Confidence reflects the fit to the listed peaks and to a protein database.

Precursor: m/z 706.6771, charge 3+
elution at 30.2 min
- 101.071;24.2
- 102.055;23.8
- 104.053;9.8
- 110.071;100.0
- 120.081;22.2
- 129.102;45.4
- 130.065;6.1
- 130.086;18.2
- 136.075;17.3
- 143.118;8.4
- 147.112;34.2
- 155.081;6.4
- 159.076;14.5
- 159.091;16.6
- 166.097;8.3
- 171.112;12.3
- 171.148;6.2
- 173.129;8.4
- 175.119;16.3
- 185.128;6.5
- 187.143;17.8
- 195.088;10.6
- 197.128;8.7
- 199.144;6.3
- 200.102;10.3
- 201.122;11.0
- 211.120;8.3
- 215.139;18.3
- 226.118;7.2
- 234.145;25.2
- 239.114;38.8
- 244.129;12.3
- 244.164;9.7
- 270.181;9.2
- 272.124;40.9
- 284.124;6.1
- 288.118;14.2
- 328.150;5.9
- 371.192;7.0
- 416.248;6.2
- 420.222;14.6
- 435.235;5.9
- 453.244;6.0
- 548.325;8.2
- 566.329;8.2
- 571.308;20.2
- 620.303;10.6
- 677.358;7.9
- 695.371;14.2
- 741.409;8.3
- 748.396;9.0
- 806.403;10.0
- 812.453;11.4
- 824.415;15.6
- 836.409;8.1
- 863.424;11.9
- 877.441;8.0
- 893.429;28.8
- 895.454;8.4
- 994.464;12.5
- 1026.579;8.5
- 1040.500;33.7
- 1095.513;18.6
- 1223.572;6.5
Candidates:
#1 HTITLEEAQTMDKAEWSK | 99%
Mods: none
Theoretical neutral mass: 2117.0099 Da
Precursor mass error: -0.2 ppm
Share of listed intensity explained: 60%
Bonds covered: 14 of 17
Neutral mass: 2117.009 Da
Residues the ladder does not order: H1-T2, I3-T4, A14-E15
Ions assigned: Q immonium = 101.07, E immonium = 102.06, M immonium = 104.05, H immonium = 110.07, y_1-H2O = 129.10, y_1-NH3 = 130.09, y_1 = 147.11, W immonium = 159.09, internal-TI-CO = 187.14, internal-TI-H2O = 197.13, internal-AQ = 200.10, a_2 = 211.12, internal-TI = 215.14, y_2 = 234.15, b_2 = 239.11, internal-DK = 244.13, y_3 = 420.22, b_4-H2O = 435.24, b_4 = 453.24, b_5 = 566.33, y_5 = 620.30, b_6-H2O = 677.36, b_6 = 695.37, y_6 = 748.40, b_7-H2O = 806.40, b_7 = 824.42, y_7 = 863.42, b_8-H2O = 877.44, b_8 = 895.45, y_8 = 994.46, y_9 = 1095.51, y_10 = 1223.57

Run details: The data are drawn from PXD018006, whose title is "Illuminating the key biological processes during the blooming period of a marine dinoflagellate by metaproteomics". Sampled organism(s): Prorocentrum donghaiense. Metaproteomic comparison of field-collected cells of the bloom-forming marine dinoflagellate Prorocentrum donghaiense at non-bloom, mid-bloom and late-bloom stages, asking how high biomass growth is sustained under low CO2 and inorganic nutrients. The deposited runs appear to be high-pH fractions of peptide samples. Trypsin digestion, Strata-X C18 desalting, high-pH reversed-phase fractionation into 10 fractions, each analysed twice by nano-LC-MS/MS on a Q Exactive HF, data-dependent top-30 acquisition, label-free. The sample: material: cells (field phytoplankton); setting: coastal sea, dinoflagellate bloom area; extract: tryptic peptides, high-pH reversed-phase fraction. Cleaved with trypsin. Acquisition: HCD on Q Exactive HF.